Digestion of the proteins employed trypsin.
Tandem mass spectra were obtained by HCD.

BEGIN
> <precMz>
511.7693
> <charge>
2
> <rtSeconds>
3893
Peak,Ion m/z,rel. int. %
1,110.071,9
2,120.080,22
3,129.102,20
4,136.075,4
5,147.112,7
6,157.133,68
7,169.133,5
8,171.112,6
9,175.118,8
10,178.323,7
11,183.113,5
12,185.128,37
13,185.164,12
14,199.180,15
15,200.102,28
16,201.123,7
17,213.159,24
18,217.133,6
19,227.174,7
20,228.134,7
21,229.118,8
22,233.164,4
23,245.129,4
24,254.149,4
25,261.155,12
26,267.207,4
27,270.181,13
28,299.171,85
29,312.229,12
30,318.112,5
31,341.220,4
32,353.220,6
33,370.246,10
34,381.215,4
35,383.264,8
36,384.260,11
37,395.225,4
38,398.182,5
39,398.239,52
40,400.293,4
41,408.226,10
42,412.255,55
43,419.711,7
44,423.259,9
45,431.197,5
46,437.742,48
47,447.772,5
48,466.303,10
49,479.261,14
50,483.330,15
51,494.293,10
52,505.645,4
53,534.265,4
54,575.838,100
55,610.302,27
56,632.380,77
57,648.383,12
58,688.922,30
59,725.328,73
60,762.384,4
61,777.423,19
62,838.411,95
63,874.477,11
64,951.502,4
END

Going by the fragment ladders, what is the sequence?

The precursor has m/z 511.7693 and charge 2+, which gives a neutral mass of 1021.524 Da.

With water plus a proton (19.018) as the starting point, the y ladder from the C-terminus reads:
y1 147.112: +128.094 = K
y2 261.155: +114.043 = N
y3 408.226: +147.071 = F
y4 479.261: +71.035 = A
y5 610.302: +131.041 = M
y6 725.328: +115.026 = D
y7 838.411: +113.083 = L/I
y8 951.502: +113.091 = L/I
MH+ - last y ion: 71.03 = A

b series from the N-terminal end, starting value H+ (1.007):
b2 185.128: +184.121 = maybe A + L/I; order not shown
b ion 762.384: +577.256 = a gap, left open
From the last b ion to the whole peptide (MH+ - H2O): 242.14 = maybe E + L/I, or K + N; order not shown

The match is ALIDMAFNK (calculated mass 1021.527 Da). The ladders do not distinguish L from I.

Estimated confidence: 0.99
Ions assigned: {"147.112": "y1", "261.155": "y2", "408.226": "y3", "479.261": "y4", "610.302": "y5", "725.328": "y6", "838.411": "y7", "419.711": "y7(2+)", "951.502": "y8", "185.128": "b2", "762.384": "b7", "129.102": "y1-H2O", "395.225": "b4-H2O", "157.133": "a2", "318.112": "internal DMA", "431.197": "internal IDMA", "120.080": "imm. F"}